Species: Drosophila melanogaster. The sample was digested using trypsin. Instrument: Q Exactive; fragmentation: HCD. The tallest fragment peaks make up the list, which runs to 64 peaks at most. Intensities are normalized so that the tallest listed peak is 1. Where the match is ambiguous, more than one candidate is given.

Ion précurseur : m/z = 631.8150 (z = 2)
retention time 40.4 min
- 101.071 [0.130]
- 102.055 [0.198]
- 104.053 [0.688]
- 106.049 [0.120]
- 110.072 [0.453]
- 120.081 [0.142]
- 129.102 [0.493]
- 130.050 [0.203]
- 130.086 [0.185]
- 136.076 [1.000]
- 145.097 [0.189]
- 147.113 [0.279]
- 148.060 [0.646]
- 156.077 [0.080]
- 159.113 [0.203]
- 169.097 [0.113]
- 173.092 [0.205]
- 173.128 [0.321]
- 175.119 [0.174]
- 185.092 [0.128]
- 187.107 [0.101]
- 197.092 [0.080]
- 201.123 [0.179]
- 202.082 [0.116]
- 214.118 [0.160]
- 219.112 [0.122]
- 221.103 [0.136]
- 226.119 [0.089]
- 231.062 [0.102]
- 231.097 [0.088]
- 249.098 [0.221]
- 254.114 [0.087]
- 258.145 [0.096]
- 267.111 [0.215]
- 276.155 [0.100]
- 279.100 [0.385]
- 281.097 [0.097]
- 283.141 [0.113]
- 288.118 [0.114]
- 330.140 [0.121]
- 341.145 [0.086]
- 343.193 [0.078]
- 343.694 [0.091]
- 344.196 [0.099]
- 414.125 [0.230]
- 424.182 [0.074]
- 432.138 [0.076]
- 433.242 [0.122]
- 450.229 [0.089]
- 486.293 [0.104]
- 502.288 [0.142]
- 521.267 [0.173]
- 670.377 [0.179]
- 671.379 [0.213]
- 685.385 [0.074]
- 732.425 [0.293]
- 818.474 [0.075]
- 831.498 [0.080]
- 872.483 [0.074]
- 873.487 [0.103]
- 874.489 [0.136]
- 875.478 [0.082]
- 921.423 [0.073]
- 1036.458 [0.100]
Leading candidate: DDNSVVSLSQAK [85%]
PTMs: none; Chemical formula: C51H87N15O22; Backbone bonds with an ion: 5 of 11; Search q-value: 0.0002; Termini: one end was not made by the enzyme
Matched peaks: [(101.071, "Imm-Q"), (129.102, "y1-H2O"), (130.086, "y1-NH3"), (147.113, "y1"), (201.123, "y2-NH3"), (231.062, "b2"), (414.125, "b4-H2O"), (432.138, "b4"), (433.242, "y4"), (732.425, "y7"), (831.498, "y8")]